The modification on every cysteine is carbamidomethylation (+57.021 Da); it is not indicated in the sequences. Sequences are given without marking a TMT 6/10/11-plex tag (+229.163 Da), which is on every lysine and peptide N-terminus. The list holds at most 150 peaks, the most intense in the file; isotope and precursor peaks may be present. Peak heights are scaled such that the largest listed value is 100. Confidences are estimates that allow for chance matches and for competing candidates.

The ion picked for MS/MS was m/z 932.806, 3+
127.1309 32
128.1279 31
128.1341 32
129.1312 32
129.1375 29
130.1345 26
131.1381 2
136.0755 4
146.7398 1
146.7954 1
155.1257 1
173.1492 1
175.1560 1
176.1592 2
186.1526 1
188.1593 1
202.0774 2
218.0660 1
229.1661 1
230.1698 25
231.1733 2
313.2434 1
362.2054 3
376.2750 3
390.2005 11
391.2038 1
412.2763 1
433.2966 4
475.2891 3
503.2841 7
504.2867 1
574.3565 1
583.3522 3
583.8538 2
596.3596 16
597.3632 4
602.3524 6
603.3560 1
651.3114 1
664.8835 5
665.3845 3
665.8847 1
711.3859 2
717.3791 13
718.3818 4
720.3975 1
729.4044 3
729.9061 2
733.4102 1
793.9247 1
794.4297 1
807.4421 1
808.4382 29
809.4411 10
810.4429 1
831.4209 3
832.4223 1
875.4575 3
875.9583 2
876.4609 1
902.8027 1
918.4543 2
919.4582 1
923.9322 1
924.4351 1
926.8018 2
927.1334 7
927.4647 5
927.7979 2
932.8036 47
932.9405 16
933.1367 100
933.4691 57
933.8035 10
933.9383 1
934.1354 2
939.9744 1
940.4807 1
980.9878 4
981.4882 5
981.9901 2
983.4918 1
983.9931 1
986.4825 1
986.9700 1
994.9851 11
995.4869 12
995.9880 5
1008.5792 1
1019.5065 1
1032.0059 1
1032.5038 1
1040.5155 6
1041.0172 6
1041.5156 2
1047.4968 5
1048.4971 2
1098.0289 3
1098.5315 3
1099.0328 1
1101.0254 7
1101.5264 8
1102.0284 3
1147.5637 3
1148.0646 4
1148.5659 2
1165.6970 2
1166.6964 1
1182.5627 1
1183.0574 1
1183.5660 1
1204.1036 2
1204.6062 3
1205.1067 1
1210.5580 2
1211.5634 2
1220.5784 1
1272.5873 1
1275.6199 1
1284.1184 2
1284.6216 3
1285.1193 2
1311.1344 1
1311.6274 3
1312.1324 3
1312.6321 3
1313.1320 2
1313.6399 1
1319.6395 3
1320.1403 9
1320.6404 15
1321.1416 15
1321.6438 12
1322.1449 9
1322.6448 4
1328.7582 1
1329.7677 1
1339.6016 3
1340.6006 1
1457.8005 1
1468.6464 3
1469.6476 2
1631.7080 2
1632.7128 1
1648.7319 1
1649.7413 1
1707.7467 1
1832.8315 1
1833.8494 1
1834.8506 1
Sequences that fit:
  CIVDNSEYEEYKPDYGK - 50%
  CLVDNSEYEEYKPDYGK - 50%
Precursor neutral mass: 2795.396 Da
Peak identities, assuming the first:
ion	m/z
y1 +K	376.2750
y2 +G	433.2966
y3 +Y	596.3596
y4 +D	711.3859
y5 +P	808.4382
y6 +K	1165.6970
y6(2+)	583.3522
y7 +Y	1328.7582
y7(2+)	664.8835
y8 +E	1457.8005
y8(2+)	729.4044
y9(2+) +E	793.9247
y10(2+) +Y	875.4575
y11(2+) +E	939.9744
y12(2+) +S	983.4918
y13(2+) +N	1040.5155
y14(2+) +D	1098.0289
y15(2+) +V	1147.5637
y16(2+) +I	1204.1036
b1 +C	390.2005
b2 +I	503.2841
b3 +V	602.3524
b4 +D	717.3791
b5 +N	831.4209
b6 +S	918.4543
b7 +E	1047.4968
b8 +Y	1210.5580
b9 +E	1339.6016
b10 +E	1468.6464
b11 +Y	1631.7080
b12(2+) +K	994.9851
b14(2+) +PD	1101.0254
b15(2+) +Y	1182.5627
y8-H2O(2+)	720.3975
y13-NH3(2+)	1032.0059
a1	362.2054
a2	475.2891
a3	574.3565
a7	1019.5065
p-H2O(3+)	926.8018
p-NH3(3+)	927.1334
p(3+)	932.8036
YKPD internal	733.4102
imm. Y	136.0755
cleaved tag	230.1698
reporter	127.1309
reporter	128.1279
reporter	128.1341
reporter	129.1312
reporter	129.1375
reporter	130.1345
reporter	131.1381
cleaved tag M+1	231.1733
b1 M+1	391.2038
b2 M+1	504.2867
y6(2+) M+1	583.8538
y3 M+1	597.3632
b3 M+1	603.3560
y7(2+) M+1	665.3845
y7(2+) M+2	665.8847
b4 M+1	718.3818
y8(2+) M+1	729.9061
y9(2+) M+1	794.4297
y5 M+1	809.4411
y5 M+2	810.4429
b5 M+1	832.4223
y10(2+) M+1	875.9583
y10(2+) M+2	876.4609
b6 M+1	919.4582
p-NH3(3+) M+1	927.4647
p-NH3(3+) M+2	927.7979
p(3+) M+1	933.1367
p(3+) M+2	933.4691
p(3+) M+3	933.8035
y11(2+) M+1	940.4807
y12(2+) M+1	983.9931
b12(2+) M+1	995.4869
b12(2+) M+2	995.9880
y13-NH3(2+) M+1	1032.5038
y13(2+) M+1	1041.0172
y13(2+) M+2	1041.5156
b7 M+1	1048.4971
y14(2+) M+1	1098.5315
y14(2+) M+2	1099.0328
b14(2+) M+1	1101.5264
b14(2+) M+2	1102.0284
y15(2+) M+1	1148.0646
y15(2+) M+2	1148.5659
y6 M+1	1166.6964
b15(2+) M+1	1183.0574
b15(2+) M+2	1183.5660
y16(2+) M+1	1204.6062
y16(2+) M+2	1205.1067
b8 M+1	1211.5634
y7 M+1	1329.7677
b9 M+1	1340.6006
b10 M+1	1469.6476
b11 M+1	1632.7128

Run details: This one is from Chryseobacterium sp. P567. The peptides come from proteins digested with trypsin. Fragment spectra were generated by HCD and measured on Orbitrap Exploris 480.